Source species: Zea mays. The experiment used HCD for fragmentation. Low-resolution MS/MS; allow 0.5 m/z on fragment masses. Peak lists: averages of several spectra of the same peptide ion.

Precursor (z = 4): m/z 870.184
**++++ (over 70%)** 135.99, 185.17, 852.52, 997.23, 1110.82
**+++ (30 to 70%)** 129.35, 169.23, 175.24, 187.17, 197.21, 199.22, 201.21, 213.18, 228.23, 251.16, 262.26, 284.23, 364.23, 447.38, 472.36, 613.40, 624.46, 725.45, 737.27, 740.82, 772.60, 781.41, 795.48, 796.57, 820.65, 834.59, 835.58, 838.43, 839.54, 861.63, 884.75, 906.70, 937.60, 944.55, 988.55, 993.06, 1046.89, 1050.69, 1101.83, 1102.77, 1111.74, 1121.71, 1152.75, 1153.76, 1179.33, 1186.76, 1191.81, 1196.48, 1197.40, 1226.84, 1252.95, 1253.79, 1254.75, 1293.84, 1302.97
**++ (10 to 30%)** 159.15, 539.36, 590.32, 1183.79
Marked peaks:
y1 +R 175.24
y5 624.46
y6 +T 725.45
y7 +L 838.43
y8 +V 937.60
y9 +L 1050.69
y10 +A 1121.71
y21^2+ 1196.48
y22^2+ +D 1253.79
y23^2+ +V 1302.97
b2 +IS 201.21
b21^2+ 1179.33
Imm-Y 135.99
y7 iso1 839.54
ID: ISPVSYLLVDGIPHEDHMN(deam)HTALVLTC(cam)TSTR
Confidence: 90%
Mods: deamidation on N19 and carbamidomethylation on C27 | Elemental formula: C151H241N41O49S2 | Calculated monoisotopic mass: 3476.7068 Da | Cleavages seen: 11 of 30